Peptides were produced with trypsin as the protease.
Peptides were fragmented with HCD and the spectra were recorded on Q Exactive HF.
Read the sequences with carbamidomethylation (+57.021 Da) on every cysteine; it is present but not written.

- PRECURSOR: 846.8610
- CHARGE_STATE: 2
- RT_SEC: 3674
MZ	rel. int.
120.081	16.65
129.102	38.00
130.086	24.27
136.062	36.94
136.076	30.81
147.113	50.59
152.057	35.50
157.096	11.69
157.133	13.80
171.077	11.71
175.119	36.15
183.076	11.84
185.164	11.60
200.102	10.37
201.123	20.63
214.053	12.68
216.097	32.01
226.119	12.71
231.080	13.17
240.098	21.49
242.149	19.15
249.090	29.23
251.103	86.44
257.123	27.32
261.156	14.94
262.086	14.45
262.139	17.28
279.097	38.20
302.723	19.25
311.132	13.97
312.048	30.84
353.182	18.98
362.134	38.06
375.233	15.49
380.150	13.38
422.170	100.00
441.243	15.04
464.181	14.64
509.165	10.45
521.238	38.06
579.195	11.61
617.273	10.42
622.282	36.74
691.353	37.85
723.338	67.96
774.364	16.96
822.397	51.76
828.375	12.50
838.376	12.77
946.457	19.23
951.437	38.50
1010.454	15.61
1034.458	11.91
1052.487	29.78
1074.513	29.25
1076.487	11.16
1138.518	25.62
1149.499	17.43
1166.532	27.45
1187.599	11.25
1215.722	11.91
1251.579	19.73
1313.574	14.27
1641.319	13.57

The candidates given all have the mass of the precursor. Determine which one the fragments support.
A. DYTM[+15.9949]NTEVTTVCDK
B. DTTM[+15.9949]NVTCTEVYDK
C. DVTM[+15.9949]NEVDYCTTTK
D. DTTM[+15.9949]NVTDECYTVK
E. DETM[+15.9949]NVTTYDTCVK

(A)
Looking at matched b and y ions, we get 13 for A, 2 for B, 1 for C, 1 for D and 2 for E.

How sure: secure, 99%
Assigned peaks:
mz,ion
129.102,y1-18
130.086,y1-17
136.076,imm(Y)
147.113,y1
201.123,internal VT
216.097,internal NT
231.080,internal TM[+15.9949]-18
249.090,internal TM[+15.9949]
251.103,a2
262.086,internal M[+15.9949]N
262.139,y2
279.097,b2
362.134,b3-18
380.150,b3
422.170,y3
464.181,internal TM[+15.9949]NT
509.165,b4-18
521.238,y4
622.282,y5
723.338,y6
822.397,y7
951.437,y8
1052.487,y9
1149.499,y10-17
1166.532,y10
1313.574,y11